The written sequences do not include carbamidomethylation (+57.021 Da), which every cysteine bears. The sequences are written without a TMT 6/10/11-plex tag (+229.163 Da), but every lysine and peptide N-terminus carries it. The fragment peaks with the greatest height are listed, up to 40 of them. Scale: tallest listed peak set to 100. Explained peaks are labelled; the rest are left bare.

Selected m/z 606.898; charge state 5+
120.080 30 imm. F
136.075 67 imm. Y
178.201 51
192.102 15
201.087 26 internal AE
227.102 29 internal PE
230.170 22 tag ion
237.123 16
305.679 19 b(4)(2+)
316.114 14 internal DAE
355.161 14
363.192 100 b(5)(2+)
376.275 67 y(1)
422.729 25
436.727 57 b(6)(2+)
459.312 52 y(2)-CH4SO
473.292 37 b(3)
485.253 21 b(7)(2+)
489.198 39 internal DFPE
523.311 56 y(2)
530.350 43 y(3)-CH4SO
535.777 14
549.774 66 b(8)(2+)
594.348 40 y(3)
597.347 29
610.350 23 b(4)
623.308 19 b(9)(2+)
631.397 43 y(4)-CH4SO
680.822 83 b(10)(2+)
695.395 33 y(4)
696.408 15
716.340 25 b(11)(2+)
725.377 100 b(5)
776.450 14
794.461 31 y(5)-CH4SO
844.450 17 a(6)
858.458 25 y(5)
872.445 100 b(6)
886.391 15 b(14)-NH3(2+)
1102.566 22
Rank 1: GSVHDFPEFDANQDAEALYTAM(ox)K [99%]
Modifications: oxidation on M22 | Theoretical neutral mass: 3029.4482 Da | Explained intensity: 86% | Bonds covered: 14 of 22 | Observed mass: 3029.454 Da | Residues the ladder does not order: G1-V3, N12-L18

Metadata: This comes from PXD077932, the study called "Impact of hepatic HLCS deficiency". Sample organism: Mus musculus. Experimental condition: run type: fraction series; material: liver; genotype: Hlcs floxed; time: 24 h fasted; tmt mix: eGFP-injected control and iCre-injected Hlcs liver knockout; fraction: 16. The digesting enzyme was trypsin. Acquired on Orbitrap Fusion Lumos with HCD.